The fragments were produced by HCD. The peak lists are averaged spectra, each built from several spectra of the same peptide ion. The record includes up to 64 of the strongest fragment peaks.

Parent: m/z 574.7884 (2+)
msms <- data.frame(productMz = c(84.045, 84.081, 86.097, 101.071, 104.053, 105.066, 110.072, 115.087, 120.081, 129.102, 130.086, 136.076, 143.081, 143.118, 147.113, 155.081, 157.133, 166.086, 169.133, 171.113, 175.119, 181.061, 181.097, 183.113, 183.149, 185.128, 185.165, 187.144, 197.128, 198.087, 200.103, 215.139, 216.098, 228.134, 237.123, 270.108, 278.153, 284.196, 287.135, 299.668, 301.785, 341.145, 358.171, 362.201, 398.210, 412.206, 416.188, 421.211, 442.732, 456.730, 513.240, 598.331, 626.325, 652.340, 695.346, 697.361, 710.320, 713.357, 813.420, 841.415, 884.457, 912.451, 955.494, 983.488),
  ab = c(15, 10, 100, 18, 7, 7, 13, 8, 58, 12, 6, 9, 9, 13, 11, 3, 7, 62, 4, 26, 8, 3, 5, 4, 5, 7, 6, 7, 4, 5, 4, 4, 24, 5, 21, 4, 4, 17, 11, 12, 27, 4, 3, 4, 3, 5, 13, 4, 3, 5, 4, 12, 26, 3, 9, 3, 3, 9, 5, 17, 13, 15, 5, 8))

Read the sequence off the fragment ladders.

Precursor: m/z 574.7884; charge: 2+; neutral mass: 1147.562 Da.

Take a proton (1.007) as the start and read the b series from the N-terminus:
b? 416.188: +415.181 = an unresolved gap
b? 513.240: +97.052 = P
b? 626.325: +113.085 = L/I
b? 713.357: +87.032 = S
b? 841.415: +128.058 = Q
b? 912.451: +71.036 = A
b? 983.488: +71.037 = A
From: last b ion; to: whole peptide (MH+ - H2O); difference: 147.07 = F

Together the steps give <gap 415.181>PLSQAAF, with each open stretch written as its mass. Mass does not tell L from I, so L stands for either.

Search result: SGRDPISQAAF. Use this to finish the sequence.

415.181 Da is SGRD, whose residues add up to 415.182.
Peptide mass: 1147.562 Da (calculated).

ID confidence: confident
Peaks accounted for:
86.10 → L/I immonium
166.09 → y1
120.08 → F immonium
626.33 → b6
216.10 → int SQ
237.12 → y2
101.07 → Q immonium
841.42 → b8
84.05 → Q-NH3 immonium
912.45 → b9
416.19 → b4
884.46 → a9
598.33 → a6
287.14 → int SQA
713.36 → b7
143.08 → int AA
695.35 → b7-H2O
115.09 → int AA-CO
983.49 → b10
412.21 → b8-H2O²⁺
456.73 → b9²⁺
813.42 → a8
198.09 → int SQ-H2O
955.49 → a10
421.21 → b8²⁺
513.24 → b5
200.10 → int QA
358.17 → int SQAA